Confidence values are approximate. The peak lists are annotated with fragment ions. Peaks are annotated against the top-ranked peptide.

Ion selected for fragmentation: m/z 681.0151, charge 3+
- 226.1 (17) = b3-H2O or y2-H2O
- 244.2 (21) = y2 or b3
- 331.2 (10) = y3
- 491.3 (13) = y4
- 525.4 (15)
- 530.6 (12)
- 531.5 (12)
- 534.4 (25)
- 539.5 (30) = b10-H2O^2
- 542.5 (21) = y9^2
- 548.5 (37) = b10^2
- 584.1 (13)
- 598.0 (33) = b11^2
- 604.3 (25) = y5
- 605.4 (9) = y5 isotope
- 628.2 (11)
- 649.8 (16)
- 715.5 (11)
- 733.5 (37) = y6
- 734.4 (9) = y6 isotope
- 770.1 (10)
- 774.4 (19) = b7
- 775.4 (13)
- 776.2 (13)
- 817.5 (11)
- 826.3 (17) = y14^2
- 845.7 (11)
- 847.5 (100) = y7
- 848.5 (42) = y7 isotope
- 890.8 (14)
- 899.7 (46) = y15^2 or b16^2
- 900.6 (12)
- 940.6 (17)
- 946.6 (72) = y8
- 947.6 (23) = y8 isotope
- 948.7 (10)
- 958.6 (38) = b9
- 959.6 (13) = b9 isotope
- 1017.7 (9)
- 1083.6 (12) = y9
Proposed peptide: GSVFLRNPSHVNELC(+57.02)SPK
P(correct): 99%
Close rivals: none found
Molecular formula: C88H141N27O27S; Calculated monoisotopic mass: 2040.0211 Da; Error: +1.2 ppm; Cleavages seen: 9 of 17; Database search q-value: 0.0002; Measured neutral mass: 2040.023 Da; Residues the ladder does not order: G1-F4, L5-N7, P8-S9, S16-K18

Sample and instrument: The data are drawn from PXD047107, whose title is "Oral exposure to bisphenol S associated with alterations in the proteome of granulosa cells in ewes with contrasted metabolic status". Sample source (organism): Ovis aries. Experimental condition: strain: Ile-de-France; material: granulosa cells from preovulatory follicles; fraction: gel band 1. Protein cleavage by trypsin. Instrument = LTQ Orbitrap Velos. Fragment tolerance: 0.5 m/z.